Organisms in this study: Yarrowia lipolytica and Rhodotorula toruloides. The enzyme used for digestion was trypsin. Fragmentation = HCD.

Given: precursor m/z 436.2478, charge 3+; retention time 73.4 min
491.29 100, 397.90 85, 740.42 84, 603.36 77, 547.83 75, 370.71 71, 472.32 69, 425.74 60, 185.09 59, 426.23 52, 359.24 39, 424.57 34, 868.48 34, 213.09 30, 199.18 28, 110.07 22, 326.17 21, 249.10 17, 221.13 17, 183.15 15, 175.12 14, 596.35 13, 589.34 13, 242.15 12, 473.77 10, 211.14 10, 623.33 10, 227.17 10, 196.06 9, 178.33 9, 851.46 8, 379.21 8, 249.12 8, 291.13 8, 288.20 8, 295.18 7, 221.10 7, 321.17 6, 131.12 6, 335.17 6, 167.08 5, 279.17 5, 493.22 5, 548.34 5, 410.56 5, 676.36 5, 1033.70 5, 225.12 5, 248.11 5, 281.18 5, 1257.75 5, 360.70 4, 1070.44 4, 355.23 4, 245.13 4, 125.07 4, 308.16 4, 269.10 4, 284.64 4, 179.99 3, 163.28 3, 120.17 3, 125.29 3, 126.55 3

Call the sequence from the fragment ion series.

A precursor at m/z 436.2478 with charge 3+ means a neutral mass of 1305.722 Da.

y series, read from the C-terminus, beginning at water plus a proton (19.018):
y1 175.12: +156.10 = R
y2 288.20: +113.08 = L/I
y3 359.24: +71.04 = A
y4 472.32: +113.08 = L/I
y5 603.36: +131.04 = M
y6 740.42: +137.06 = H
y7 868.48: +128.06 = Q
MH+ - last y ion: 438.25 = an unresolved gap

b ladder (N-terminus first), start = proton (1.007):
b2 213.09: +212.08 = a gap that could be D + P
b3 326.17: +113.08 = L/I

Across the two ladders, b 326.17 to the complement of y 868.48: 113.09 = L/I

These singly charged ions give only part of the sequence: <212.08>LLQHMLALR. L stands for leucine or isoleucine, which have the same mass.

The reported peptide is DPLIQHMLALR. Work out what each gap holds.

- DP: calculated 212.080, observed 212.08
The whole peptide comes to 1305.723 Da, against 1305.722 measured.

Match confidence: 99%
Fragment ions:
110.07 imm. H
175.12 y1+
183.15 PL-CO internal
185.09 a2+
199.18 LI-CO internal
211.14 PL internal
213.09 b2+
227.17 LI internal
242.15 IQ internal
245.13 ML internal
269.10 HM internal
288.20 y2+
308.16 b3-H2O+
326.17 b3+
355.23 LIQ internal
359.24 y3+
370.71 y6++
379.21 IQH internal
397.90 y10+++
426.23 y7-NH3++
472.32 y4+
491.29 y8++
547.83 y9++
589.34 PLIQH internal
596.35 y10++
603.36 y5+
740.42 y6+
851.46 y7-NH3+
868.48 y7+